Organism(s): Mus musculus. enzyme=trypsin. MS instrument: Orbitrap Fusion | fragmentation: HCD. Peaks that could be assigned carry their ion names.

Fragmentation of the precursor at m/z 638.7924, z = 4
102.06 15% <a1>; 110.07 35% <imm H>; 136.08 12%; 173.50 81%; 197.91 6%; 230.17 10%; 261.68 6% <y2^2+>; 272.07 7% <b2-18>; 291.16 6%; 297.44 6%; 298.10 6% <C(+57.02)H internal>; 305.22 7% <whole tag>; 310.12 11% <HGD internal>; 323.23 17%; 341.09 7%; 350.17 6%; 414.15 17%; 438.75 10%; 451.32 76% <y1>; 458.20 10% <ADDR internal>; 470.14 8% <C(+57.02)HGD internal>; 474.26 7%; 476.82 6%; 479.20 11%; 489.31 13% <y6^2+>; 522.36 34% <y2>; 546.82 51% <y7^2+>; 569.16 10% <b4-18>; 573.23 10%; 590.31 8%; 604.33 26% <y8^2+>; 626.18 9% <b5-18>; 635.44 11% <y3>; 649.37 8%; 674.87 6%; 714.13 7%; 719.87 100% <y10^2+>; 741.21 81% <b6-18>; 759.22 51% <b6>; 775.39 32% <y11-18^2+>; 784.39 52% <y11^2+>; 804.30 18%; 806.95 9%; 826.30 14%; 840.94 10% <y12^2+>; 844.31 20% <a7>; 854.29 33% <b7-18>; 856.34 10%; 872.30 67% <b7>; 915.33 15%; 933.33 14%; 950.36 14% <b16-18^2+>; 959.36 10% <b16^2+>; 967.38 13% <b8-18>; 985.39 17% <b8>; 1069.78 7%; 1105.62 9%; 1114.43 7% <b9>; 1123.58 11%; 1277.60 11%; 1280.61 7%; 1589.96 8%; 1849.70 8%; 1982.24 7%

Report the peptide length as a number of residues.
The peptide has 19 residues.

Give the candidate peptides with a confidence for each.
EC(+57.02)C(+57.02)HGDLLEC(+57.02)ADDRADLAK(+304.21)
How sure: near certain, 99%

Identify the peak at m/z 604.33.
m/z 604.33 corresponds to y8^2+, i.e. the last 8 residues (DDRADLAK), charge 2+.

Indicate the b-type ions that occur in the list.
b6, b7, b8, b9 and b16.

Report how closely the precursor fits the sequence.
The error is -0.8 ppm relative to the theoretical m/z of 638.7929.